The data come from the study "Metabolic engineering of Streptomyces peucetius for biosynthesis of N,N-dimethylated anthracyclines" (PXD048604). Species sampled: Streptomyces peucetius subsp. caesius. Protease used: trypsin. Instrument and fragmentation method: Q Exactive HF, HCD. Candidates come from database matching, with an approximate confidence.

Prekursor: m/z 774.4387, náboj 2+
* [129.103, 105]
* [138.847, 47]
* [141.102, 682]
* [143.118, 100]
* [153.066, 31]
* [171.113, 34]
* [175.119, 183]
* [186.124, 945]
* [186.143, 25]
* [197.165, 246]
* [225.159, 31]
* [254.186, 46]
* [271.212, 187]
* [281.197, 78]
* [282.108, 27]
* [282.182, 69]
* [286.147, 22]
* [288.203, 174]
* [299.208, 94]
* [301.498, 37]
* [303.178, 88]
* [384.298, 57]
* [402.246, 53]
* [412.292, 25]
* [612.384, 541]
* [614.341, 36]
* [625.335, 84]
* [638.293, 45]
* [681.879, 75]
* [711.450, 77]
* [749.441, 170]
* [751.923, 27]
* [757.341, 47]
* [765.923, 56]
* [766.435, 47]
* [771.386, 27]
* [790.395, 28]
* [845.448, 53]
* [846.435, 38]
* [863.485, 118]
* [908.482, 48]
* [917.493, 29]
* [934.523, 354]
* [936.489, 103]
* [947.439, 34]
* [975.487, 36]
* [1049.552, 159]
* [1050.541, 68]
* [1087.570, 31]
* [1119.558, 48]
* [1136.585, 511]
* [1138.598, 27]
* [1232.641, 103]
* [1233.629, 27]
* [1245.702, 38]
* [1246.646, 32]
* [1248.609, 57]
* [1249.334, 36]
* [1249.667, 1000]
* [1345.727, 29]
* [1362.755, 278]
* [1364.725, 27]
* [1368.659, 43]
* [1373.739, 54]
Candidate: K(+57.02)ILSDANHPLVQR
ID confidence: weak, 50%
Alternatives: (+57.02)-KILSDANHPLVQR - weak, 40%
Protein match: Succinate--CoA ligase [ADP-forming] subunit beta (sucC, A0ABY6IA98); Organism: Streptomyces peucetius; Precursor neutral mass: 1546.863 Da
Fragment matches (first sequence):
* 175.119 = y1 +R
* 303.178 = y2 +Q
* 402.246 = y3 +V
* 612.384 = y5 +PL
* 749.441 = y6 +H
* 863.485 = y7 +N
* 934.523 = y8 +A
* 1049.552 = y9 +D
* 1136.585 = y10 +S
* 1249.667 = y11 +L
* 625.335 = y11^2
* 1362.755 = y12 +I
* 681.879 = y12^2
* 299.208 = b2 +K(+57.02)I
* 412.292 = b3 +L
* 936.489 = b8
* 1245.702 = b11 +PLV
* 286.147 = y2-17
* 917.493 = y8-17
* 1119.558 = y10-17
* 1232.641 = y11-17
* 1345.727 = y12-17
* 281.197 = b2-18
* 282.182 = b2-17
* 271.212 = a2
* 384.298 = a3
* 765.923 = precursor-17^2